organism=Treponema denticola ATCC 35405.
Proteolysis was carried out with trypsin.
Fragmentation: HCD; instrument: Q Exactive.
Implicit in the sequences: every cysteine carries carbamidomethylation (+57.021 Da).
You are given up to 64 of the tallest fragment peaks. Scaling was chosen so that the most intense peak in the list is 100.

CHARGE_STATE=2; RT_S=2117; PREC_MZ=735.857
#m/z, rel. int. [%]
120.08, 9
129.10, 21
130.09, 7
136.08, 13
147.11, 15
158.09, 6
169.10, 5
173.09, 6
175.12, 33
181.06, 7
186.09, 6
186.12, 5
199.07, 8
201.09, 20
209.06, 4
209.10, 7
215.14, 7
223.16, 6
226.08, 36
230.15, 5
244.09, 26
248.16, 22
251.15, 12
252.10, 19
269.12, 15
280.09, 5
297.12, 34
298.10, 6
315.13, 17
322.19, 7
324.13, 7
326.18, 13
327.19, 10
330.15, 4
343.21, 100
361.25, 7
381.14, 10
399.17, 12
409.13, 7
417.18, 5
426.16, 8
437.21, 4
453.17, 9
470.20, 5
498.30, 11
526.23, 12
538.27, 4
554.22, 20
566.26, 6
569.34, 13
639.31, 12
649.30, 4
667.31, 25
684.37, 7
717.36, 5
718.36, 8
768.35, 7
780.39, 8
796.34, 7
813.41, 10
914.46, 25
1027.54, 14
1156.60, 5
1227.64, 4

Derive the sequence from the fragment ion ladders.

The neutral mass calculated from the precursor m/z 735.857 and charge 2+ is 1469.699 Da.

With water plus a proton (19.018) as the starting point, the y ladder from the C-terminus reads:
y1 147.11: +128.09 = K
y2 248.16: +101.05 = T
y3 361.25: +113.09 = L/I
y4 498.30: +137.05 = H
y5 569.34: +71.04 = A
y6 684.37: +115.03 = D
y7 813.41: +129.04 = E
y8 914.46: +101.05 = T
y9 1027.54: +113.08 = L/I
The whole peptide (MH+) lies 443.17 above the last y ion, matching unidentified residues

With a proton (1.007) as the starting point, the b ladder from the N-terminus reads:
b2 244.09: +243.08 = a gap (could be D + Q, or E + N, or G + W, in either order)
b3 315.13: +71.04 = A

b 315.13 plus y 1027.54 differs from the neutral mass plus two protons by 129.04 = E

Sequence with mass gaps: <gap 243.08>AELTEDAHLTK. L is written for L/I.

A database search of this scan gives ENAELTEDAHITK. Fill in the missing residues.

- EN: calculated 243.086, observed 243.08
Its calculated mass is 1469.700 Da, and the precursor gives 1469.699.

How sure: 0.99
Assigned peaks: 129.10 (y1-H2O+) | 130.09 (y1-NH3+) | 147.11 (y1+) | 226.08 (b2-H2O+) | 230.15 (y2-H2O+) | 244.09 (b2+) | 248.16 (y2+) | 297.12 (b3-H2O+) | 315.13 (b3+) | 322.19 (internal AHI) | 324.13 (internal DAH) | 361.25 (y3+) | 426.16 (b4-H2O+) | 437.21 (internal DAHI) | 453.17 (internal EDAH) | 498.30 (y4+) | 569.34 (y5+) | 684.37 (y6+) | 813.41 (y7+) | 914.46 (y8+) | 1027.54 (y9+)